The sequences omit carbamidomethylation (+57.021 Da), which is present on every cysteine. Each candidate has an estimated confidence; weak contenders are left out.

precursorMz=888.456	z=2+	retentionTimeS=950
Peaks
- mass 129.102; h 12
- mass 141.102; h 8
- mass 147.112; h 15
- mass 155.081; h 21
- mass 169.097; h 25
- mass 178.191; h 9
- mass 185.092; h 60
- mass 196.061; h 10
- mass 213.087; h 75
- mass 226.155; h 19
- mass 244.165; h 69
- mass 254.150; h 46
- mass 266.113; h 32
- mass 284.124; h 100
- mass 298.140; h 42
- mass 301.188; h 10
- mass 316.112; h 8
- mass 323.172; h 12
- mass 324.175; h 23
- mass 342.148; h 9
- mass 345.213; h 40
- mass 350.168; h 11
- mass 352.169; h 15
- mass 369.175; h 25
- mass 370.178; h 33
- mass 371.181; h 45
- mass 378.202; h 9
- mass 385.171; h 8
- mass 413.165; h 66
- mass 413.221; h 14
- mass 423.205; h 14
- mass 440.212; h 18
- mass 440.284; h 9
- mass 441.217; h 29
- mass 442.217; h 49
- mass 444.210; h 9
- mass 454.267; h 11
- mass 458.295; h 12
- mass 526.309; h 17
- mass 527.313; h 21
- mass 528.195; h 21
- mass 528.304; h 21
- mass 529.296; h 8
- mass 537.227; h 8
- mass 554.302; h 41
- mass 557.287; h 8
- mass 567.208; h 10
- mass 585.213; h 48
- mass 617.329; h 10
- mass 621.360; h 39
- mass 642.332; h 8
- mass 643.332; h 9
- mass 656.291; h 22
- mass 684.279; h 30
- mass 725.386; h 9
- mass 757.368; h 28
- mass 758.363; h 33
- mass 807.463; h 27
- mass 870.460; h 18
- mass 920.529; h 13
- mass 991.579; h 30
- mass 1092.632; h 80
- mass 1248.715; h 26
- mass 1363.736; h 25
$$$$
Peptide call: DPAEDGVTALSVYLTPK
Match confidence: very high, 99%
Also possible: -
Share of listed intensity explained: 61%
Neutral mass: 1774.897 Da
Residues the ladder does not order: D1-P2, S11-V12
Identified fragments:
129.10	y1-H2O
141.10	int. PA-CO
147.11	y1
169.10	int. PA
185.09	a2
213.09	b2
226.16	y2-H2O
244.17	y2
266.11	b3-H2O
284.12	b3
298.14	int. PAE
316.11	int. AED
345.21	y3
350.17	int. SVY
378.20	int. YLT
385.17	a4
413.17	b4
440.28	y4-H2O
458.30	y4
528.20	b5
567.21	b6-H2O
585.21	b6
621.36	y5
656.29	a7
684.28	b7
807.46	y7
920.53	y8
991.58	y9
1092.63	y10
1248.72	y12
1363.74	y13

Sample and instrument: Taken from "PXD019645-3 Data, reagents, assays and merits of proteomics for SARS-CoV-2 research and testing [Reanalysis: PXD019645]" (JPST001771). The sample: material: cells. Enzyme: trypsin. MS/MS acquired on Orbitrap Fusion Lumos.